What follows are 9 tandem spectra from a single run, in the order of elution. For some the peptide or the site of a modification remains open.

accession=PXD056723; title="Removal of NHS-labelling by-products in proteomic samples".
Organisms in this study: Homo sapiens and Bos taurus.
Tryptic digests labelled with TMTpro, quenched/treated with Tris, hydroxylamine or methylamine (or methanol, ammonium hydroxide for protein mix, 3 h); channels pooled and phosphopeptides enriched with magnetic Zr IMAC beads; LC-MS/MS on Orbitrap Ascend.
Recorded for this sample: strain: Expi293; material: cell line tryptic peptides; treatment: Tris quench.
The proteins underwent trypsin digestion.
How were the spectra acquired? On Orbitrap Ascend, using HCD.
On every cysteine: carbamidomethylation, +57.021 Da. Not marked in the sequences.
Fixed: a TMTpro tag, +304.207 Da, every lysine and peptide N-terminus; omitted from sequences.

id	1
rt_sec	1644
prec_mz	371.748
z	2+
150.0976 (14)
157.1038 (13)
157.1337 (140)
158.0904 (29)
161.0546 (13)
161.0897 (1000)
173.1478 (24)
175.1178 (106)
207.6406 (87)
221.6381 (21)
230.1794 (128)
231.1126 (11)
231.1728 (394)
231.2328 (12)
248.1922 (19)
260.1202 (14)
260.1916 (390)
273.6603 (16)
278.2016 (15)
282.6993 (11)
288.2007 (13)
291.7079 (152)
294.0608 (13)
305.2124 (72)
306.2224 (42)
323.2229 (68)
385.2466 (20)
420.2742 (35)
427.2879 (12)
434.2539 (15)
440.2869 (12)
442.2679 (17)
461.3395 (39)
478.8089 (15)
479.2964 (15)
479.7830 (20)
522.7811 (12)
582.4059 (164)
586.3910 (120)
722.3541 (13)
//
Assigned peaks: none
Proposed sequence: no reliable match

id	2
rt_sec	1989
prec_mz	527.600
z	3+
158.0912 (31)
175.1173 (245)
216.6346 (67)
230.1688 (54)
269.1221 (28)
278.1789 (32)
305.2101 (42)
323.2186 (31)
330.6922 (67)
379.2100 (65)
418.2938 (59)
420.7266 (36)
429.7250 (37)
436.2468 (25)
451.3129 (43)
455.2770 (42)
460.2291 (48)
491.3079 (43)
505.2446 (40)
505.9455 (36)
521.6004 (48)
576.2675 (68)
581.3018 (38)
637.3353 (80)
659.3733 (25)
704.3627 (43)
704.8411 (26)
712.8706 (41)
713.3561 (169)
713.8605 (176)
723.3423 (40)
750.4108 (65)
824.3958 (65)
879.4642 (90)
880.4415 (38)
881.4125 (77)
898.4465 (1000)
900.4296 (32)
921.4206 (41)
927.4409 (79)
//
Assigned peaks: y1+ 175.1173 | y5+ 505.2446 | y6+ 576.2675 | y7+ 723.3423 | y8+ 824.3958 | b1+ 418.2938 | b2++ 278.1789 | b4++ 379.2100 | b5++ 429.7250 | y1-NH3+ 158.0912 | y9-H2O+ 921.4206 | b5-H2O++ 420.7266 | parent-H2O+++ 521.6004 | cleaved tag 305.2101
Proposed sequence: IHSDTFASGGER
Reliability: 0.90
Chemical formula: C61[13C]7H106N18[15N]2O23; Bonds covered: 7 of 11

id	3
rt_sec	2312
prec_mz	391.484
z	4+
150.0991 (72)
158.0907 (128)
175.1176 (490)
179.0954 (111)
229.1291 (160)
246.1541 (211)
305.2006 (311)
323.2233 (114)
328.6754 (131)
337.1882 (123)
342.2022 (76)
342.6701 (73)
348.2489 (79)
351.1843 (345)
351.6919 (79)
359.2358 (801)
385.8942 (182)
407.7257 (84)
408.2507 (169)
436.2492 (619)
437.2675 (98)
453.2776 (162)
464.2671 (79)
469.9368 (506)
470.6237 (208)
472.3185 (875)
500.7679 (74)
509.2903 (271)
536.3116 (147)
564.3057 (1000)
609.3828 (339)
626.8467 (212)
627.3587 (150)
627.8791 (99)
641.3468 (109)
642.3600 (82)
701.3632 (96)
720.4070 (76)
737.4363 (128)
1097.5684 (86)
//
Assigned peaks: none
Proposed sequence: no reliable match

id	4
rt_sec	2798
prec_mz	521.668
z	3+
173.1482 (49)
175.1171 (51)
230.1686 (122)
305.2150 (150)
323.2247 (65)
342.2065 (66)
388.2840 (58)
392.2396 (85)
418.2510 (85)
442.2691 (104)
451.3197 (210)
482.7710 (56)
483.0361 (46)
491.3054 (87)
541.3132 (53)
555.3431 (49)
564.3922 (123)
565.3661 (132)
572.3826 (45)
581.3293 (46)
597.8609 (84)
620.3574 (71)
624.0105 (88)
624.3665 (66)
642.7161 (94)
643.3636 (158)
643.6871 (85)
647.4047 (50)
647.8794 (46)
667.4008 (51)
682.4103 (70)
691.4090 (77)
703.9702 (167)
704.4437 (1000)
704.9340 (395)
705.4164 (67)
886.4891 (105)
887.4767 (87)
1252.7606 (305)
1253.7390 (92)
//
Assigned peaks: none
Proposed sequence: no reliable match

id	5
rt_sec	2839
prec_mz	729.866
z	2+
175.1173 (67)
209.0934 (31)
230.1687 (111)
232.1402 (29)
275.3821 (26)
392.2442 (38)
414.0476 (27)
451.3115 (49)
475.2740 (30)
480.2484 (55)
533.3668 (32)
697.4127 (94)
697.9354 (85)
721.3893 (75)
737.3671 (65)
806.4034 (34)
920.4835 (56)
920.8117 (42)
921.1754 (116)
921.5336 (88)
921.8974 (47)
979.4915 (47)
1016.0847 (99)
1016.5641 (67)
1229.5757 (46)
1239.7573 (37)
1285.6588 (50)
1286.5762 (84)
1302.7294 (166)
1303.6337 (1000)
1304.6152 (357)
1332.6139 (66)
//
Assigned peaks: y1+ 175.1173 | y4+ 480.2484 | b1+ 392.2442 | b4+ 737.3671 | b6+ 979.4915
Proposed sequence: SSEEIESAFR
Reliability: 0.70
Other candidates: anything else (prob. 0.30)

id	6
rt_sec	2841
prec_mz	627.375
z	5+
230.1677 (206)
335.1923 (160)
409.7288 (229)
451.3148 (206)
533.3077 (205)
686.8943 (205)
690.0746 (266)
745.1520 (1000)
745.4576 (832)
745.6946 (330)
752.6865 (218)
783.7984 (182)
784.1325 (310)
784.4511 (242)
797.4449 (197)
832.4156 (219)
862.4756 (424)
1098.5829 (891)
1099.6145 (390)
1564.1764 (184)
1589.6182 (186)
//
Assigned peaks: none
Proposed sequence: none found

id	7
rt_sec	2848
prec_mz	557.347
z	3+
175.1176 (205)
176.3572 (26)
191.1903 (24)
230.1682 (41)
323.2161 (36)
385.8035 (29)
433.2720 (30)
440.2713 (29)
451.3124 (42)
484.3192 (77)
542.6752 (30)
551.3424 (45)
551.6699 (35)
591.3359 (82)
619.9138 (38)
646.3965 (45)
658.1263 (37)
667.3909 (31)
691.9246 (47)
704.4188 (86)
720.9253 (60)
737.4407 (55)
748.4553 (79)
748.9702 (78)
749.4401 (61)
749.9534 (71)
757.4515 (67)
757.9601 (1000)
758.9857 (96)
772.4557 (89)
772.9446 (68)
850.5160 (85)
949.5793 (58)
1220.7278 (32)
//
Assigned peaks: y1+ 175.1176 | y4+ 484.3192 | b1+ 433.2720 | b3+ 591.3359 | b4+ 704.4188 | b10++ 691.9246 | b11++ 748.4553 | y6-NH3+ 737.4407 | y7-NH3+ 850.5160 | y8-NH3+ 949.5793 | y11-NH3+ 1220.7278 | parent-H2O+++ 551.3424 | parent-NH3+++ 551.6699
Proposed sequence: QTGIVLNRPVLR
Reliability: 0.90
Chemical formula: C68[13C]7H133N21[15N]2O19; Bonds covered: 6 of 11

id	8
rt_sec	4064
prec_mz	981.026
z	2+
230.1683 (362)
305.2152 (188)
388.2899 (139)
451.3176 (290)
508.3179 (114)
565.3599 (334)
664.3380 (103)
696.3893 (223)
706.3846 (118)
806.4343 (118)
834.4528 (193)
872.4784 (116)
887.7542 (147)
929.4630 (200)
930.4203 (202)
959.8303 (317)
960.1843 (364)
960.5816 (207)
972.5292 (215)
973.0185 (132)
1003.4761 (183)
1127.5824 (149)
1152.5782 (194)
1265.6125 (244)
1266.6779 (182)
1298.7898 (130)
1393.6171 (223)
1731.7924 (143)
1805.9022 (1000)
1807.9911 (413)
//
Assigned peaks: y1+ 451.3176 | y3+ 565.3599 | b3+ 664.3380 | b5+ 834.4528 | b8+ 1152.5782 | cleaved tag 305.2152
Proposed sequence: TEEGLGFNIMGGK
Reliability: 0.85
Other candidates: anything else (prob. 0.15)
Chemical formula: C74[13C]14H143N17[15N]4O26S; Bonds covered: 5 of 12

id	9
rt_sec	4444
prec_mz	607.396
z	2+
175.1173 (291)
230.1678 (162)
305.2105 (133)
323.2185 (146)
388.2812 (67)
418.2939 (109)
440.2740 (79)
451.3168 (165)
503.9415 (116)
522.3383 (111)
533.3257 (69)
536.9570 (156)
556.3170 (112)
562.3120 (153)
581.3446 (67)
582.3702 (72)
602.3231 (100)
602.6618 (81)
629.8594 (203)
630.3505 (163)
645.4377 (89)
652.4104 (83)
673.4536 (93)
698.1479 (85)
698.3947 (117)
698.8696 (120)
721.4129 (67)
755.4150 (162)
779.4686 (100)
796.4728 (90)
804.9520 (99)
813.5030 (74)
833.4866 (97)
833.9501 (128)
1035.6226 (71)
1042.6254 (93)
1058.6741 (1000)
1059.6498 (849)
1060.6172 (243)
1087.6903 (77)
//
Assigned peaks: y1+ 175.1173 | b1+ 418.2939 | b3+ 645.4377 | b5+ 813.5030 | y7-NH3+ 779.4686
Proposed sequence: LNIPAILR
Reliability: 0.40
Other candidates: anything else (prob. 0.60)